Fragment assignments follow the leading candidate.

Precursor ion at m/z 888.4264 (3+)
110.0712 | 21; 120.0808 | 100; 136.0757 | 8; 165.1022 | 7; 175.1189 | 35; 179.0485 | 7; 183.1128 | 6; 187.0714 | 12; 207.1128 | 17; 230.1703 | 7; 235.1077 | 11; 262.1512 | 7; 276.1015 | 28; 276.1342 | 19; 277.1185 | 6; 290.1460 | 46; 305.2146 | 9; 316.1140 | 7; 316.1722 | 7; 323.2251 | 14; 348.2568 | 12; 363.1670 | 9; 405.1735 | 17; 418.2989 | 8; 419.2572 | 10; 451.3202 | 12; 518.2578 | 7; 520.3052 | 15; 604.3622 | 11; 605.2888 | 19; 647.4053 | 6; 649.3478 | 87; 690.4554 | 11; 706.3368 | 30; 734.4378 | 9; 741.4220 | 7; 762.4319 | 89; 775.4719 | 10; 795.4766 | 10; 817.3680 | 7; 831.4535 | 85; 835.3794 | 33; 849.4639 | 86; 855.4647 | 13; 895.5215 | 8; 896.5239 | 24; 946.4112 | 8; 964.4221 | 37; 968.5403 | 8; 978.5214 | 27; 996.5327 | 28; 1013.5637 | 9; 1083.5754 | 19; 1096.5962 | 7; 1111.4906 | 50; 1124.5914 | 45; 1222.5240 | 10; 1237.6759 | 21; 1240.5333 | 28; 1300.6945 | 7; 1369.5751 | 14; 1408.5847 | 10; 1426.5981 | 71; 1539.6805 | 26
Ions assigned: {"175.1189": "y1", "290.1460": "y2", "405.1735": "y3", "518.2578": "y4", "605.2888": "y5", "706.3368": "y6", "835.3794": "y7", "964.4221": "y8", "1111.4906": "y9", "1240.5333": "y10", "1369.5751": "y11", "1426.5981": "y12", "1539.6805": "y13", "419.2572": "b1", "520.3052": "b2", "649.3478": "b3", "762.4319": "b4", "849.4639": "b5", "996.5327": "b6", "1124.5914": "b7", "1237.6759": "b8", "817.3680": "y7-H2O", "946.4112": "y8-H2O", "1222.5240": "y10-H2O", "1408.5847": "y12-H2O", "831.4535": "b5-H2O", "978.5214": "b6-H2O", "734.4378": "a4", "968.5403": "a6", "1096.5962": "a7", "187.0714": "int. GE", "207.1128": "int. SF-CO", "235.1077": "int. SF", "276.1342": "int. FQ", "277.1185": "int. EF", "316.1140": "int. GEE", "363.1670": "int. SFQ", "120.0808": "imm. F", "305.2146": "cleaved tag"}
Sequences that fit:
- [TMTpro]-NTEISFQLGEEFEETSIDDR | 99%
PTMs: a TMTpro tag on the N-terminus
Chemical formula: C108[13C]7H176N26[15N]2O44
Precursor error: +0.1 ppm
Explained intensity: 81%
Bond coverage: 19 of 19
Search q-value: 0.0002
Order taken from the database: none

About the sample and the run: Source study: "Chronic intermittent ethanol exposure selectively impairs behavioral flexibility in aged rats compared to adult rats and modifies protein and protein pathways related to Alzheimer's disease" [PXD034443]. Sample from Rattus norvegicus. Recorded for this sample: material: hippocampus; time: aged (70 weeks old at start); tmt mix: ethanol gavage and water gavage rats; fraction: 10. Digest: trypsin. The instrument used was Q Exactive HF.